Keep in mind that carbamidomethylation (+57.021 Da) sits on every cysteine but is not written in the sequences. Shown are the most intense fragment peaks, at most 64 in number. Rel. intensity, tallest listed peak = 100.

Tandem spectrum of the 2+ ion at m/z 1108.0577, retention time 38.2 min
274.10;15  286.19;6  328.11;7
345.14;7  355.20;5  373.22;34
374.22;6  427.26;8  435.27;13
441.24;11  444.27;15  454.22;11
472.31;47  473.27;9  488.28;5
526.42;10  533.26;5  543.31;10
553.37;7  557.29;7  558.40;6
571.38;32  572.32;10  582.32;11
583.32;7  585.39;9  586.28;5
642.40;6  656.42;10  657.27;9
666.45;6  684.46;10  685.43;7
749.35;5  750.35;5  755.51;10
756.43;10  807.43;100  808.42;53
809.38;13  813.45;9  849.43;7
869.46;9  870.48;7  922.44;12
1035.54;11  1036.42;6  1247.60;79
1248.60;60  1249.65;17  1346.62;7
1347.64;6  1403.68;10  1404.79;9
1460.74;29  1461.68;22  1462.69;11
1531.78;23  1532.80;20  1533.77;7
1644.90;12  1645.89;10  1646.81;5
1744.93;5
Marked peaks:
y4	435.27
y5	582.32
y7	807.43
y8	922.44
y9	1035.54
y11	1247.60
y12	1346.62
y13	1403.68
y14	1460.74
y15	1531.78
y16	1644.90
b3	274.10
b4	373.22
b5	472.31
b6	571.38
b7	684.46
b8	755.51
b10	869.46
b4-H2O	355.20
b5-H2O	454.22
b6-H2O	553.37
b7-H2O	666.45
a4	345.14
a5	444.27
a6	543.31
a7	656.42
b4 M+1	374.22
b5 M+1	473.27
b6 M+1	572.32
y7 M+1	808.42
y9 M+1	1036.42
y11 M+1	1248.60
y12 M+1	1347.64
y13 M+1	1404.79
y14 M+1	1461.68
y15 M+1	1532.80
y16 M+1	1645.89
ID: SGEVVVIAGGVPDIDPQFCAGK
Probability: 99%
Elemental formula: C97H155N25O32S
Monoisotopic mass: 2214.0991 Da
Precursor error: +0.8 ppm
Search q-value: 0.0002
Measured neutral mass: 2214.101 Da

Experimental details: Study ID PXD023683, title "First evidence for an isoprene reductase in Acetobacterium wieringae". Recorded for this sample: organism: enrichment culture (Acetobacterium wieringae and Comamonas sp.); material: cells; medium: H2/bicarbonate minimal medium; treatment: isoprene; time: 10 days. Enzyme: trypsin. Spectra were acquired by HCD fragmentation; the instrument was Orbitrap Fusion Lumos. Fragment m/z values are accurate only to about 0.5.